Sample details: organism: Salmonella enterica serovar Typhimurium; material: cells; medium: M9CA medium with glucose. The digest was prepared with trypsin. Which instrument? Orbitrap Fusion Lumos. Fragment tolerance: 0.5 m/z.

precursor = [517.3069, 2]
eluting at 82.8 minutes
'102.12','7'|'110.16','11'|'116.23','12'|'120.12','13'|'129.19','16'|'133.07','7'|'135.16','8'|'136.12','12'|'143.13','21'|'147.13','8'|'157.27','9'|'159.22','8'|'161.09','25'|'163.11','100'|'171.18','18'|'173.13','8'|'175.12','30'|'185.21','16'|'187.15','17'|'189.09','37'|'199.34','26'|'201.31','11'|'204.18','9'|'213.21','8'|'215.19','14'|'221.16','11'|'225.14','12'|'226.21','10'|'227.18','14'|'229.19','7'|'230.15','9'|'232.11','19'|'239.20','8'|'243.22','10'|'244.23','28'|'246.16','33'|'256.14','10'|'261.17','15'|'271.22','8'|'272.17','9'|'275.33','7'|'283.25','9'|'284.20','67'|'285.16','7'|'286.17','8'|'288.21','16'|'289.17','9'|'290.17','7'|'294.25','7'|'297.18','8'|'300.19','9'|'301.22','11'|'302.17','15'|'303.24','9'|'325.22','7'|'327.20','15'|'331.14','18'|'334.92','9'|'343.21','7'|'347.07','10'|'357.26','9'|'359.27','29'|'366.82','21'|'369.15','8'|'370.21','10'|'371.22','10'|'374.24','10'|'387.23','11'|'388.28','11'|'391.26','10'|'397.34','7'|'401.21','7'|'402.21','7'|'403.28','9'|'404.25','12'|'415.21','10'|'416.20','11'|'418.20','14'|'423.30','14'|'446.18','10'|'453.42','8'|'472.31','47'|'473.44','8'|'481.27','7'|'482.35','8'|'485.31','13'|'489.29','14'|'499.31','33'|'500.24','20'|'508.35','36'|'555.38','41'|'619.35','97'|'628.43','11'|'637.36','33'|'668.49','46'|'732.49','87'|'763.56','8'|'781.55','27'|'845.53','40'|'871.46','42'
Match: STLLM(ox)LLAR
P(correct): 99%
Elemental formula: C45H84N12O13S; Monoisotopic mass: 1032.6002 Da; Error: -0.9 ppm; Share of listed intensity explained: 33%; Precursor neutral mass: 1032.599 Da
Peak identities: 161.09: a(2) | 175.12: y(1) | 189.09: b(2) | 229.19: y(2)-NH3 | 246.16: y(2) | 284.20: b(3)-H2O | 302.17: b(3) | 359.27: y(3) | 397.34: b(4)-H2O | 415.21: b(4) | 423.30: y(7)++ | 472.31: y(4) | 473.44: y(4) 13C | 508.35: prec-H2O++ | 619.35: y(5) | 732.49: y(6) | 845.53: y(7)